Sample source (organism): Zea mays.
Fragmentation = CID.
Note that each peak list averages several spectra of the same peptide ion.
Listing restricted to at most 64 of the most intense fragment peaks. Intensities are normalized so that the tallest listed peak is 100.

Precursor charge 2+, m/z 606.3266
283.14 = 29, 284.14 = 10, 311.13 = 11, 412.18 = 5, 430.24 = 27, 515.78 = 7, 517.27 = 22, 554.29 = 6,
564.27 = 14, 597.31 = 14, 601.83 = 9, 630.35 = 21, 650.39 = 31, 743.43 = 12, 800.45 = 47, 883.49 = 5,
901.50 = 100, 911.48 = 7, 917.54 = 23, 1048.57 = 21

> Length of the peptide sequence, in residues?
The peptide has 10 residues.

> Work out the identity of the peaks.
430.24 (y3); 517.27 (y4); 630.35 (y5); 743.43 (y6); 800.45 (y7); 901.50 (y8); 1048.57 (y9); 311.13 (b2); 412.18 (b3); 883.49 (y8-18); 515.78 (y9-18^2+); 564.27 (b5-18); 283.14 (a2); 597.31 (precursor-18^2+); 284.14 (int(PW))

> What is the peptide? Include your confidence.
YFTGLLSPWK
Est. probability: 0.99

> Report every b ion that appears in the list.
b2 and b3.